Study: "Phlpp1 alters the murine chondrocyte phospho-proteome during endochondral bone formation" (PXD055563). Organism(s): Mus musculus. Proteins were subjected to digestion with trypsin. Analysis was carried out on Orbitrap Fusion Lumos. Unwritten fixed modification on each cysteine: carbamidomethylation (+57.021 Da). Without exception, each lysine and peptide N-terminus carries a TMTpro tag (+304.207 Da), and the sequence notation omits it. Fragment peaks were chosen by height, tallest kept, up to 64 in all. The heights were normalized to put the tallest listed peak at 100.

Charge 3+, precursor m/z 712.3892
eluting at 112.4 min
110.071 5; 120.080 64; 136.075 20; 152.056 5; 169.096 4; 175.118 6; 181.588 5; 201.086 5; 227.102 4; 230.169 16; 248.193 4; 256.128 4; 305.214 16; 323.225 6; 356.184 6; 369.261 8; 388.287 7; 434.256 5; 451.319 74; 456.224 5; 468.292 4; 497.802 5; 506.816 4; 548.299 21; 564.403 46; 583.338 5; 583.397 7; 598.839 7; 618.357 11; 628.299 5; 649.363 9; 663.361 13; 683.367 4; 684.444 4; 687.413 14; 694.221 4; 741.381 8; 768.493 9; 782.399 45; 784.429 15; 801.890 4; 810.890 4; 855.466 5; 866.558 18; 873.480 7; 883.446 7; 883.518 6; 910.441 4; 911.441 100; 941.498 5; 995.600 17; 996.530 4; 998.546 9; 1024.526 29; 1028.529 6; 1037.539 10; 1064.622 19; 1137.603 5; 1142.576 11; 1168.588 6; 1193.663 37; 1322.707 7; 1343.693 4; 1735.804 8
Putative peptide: ENYAELLDDGFLK - almost certain
Formula: C85[13C]14H153N17[15N]4O30
Monoisotopic mass: 2134.1443 Da
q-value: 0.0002
From protein: Collagen alpha-1(VI) chain (Col6a1, Q04857)
Position in protein: 788-800
Species: Mus musculus
Annotation:
| m/z | ion |
|---|---|
| 451.319 | y1 |
| 564.403 | y2 |
| 768.493 | y4 |
| 883.518 | y5 |
| 998.546 | y6 |
| 434.256 | b1 |
| 548.299 | b2 |
| 782.399 | b4 |
| 911.441 | b5 |
| 1024.526 | b6 |
| 1137.603 | b7 |
| 683.367 | a3 |
| 883.446 | a5 |
| 996.530 | a6 |
| 201.086 | internal AE |
| 120.080 | imm(F) |
| 136.075 | imm(Y) |
| 305.214 | tag ion |